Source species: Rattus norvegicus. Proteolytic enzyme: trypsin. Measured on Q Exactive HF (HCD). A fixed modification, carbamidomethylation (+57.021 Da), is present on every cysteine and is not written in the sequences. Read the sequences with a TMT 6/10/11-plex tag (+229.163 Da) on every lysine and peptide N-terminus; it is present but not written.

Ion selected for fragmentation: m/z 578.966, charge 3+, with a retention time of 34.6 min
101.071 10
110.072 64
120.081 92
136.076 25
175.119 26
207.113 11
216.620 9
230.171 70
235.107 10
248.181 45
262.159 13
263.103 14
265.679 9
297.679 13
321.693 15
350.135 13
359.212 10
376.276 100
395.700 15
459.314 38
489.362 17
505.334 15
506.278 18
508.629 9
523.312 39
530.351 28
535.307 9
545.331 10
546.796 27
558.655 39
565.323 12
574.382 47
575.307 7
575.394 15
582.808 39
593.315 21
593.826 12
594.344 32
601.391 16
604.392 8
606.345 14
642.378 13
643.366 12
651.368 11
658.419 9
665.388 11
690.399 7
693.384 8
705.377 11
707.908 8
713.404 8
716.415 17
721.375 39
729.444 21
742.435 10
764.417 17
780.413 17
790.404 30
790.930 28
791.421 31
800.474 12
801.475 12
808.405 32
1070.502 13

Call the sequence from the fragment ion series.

With m/z 578.966 and charge 3+, the precursor has a neutral mass of 1733.876 Da.

Start at 19.018 (water plus a proton) and follow the y series from the C-terminus:
y1 376.276: +357.258 = K(+229.16)
y2 523.312: +147.036 = M(+15.99)
y3 594.344: +71.032 = A
y4 665.388: +71.044 = A
y5 780.413: +115.025 = D
Interval from the last y ion to the full peptide (MH+): 954.47 = unidentified residues

b ladder as read from the N-terminus, with a proton (1.007) as the base:
b1 359.212: +358.205 = E with the terminal +229.16
b2 506.278: +147.066 = F
b3 593.315: +87.037 = S
b4 721.375: +128.060 = Q
b5 808.405: +87.030 = S
b7 1070.502: +262.097 = a gap consistent with D + F, or M + M

Given the precursor mass, the b ion at 808.405 and the y ion at 780.413 break bonds that are 147.07 apart: F

Match = EFSQSFDAAM[+15.9949]K, mass (calc.) = 1733.870 Da.

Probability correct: 99%
Fragment annotation:
101.071 → Q immonium
120.081 → F immonium
230.171 → intact tag
262.159 → y2++
265.679 → y3-CH4SO++
297.679 → y3++
350.135 → int. SFD
359.212 → b1
376.276 → y1
459.314 → y2-CH4SO
506.278 → b2
523.312 → y2
530.351 → y3-CH4SO
565.323 → a3
575.307 → b3-H2O
593.315 → b3
594.344 → y3
601.391 → y4-CH4SO
665.388 → y4
716.415 → y5-CH4SO
721.375 → b4
780.413 → y5
808.405 → b5
1070.502 → b7